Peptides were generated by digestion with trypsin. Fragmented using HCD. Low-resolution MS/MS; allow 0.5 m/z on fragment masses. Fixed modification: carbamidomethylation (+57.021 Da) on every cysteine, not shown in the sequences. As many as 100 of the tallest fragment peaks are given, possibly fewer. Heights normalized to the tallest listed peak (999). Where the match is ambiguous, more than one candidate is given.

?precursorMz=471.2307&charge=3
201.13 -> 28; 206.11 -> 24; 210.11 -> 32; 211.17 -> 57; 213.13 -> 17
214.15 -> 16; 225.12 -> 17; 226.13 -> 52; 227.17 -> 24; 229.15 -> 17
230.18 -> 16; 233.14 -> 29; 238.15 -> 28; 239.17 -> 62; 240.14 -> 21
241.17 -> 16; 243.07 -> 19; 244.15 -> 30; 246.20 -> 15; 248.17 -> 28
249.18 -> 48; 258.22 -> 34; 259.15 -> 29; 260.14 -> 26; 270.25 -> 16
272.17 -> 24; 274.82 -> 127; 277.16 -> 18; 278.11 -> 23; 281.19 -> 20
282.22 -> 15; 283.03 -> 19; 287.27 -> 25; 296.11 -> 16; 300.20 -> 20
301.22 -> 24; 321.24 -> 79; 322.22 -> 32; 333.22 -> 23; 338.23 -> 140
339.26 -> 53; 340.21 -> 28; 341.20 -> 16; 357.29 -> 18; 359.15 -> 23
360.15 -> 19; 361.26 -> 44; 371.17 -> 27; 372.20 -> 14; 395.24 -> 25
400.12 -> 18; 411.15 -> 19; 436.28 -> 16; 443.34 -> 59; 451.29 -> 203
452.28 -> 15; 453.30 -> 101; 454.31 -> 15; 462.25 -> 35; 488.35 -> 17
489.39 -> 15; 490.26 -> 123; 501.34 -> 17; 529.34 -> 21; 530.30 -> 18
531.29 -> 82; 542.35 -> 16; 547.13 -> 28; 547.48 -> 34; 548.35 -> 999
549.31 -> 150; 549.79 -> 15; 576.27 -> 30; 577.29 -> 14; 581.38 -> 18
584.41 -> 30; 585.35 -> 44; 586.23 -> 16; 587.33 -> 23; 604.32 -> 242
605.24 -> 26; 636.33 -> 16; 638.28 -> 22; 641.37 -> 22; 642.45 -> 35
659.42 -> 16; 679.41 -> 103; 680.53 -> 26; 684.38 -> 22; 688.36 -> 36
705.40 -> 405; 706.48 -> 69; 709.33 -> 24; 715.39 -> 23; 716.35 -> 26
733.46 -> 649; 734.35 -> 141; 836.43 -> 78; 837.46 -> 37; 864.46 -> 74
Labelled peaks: 321.24 y2-NH3, 333.22 a3, 338.23 y2, 361.26 b3, 451.29 y3, 452.28 y3 isotope, 490.26 b4, 531.29 y4-NH3, 548.35 y4, 549.31 y4 isotope, 604.32 b6, 605.24 b6 isotope, 679.41 y5, 680.53 y5 isotope, 705.40 a7, 733.46 b7, 734.35 b7 isotope, 864.46 b8
Best candidate: RGFEGGQ(deam)MPLYR (confidence 0.99)
Modifications: deamidation on Q7 | Formula: C62H94N18O18S | Calculated mass: 1410.6714 Da | Intensity explained: 60% | Neutral mass: 1410.670 Da | Order not shown by the fragments: R1-F3, Y11-R12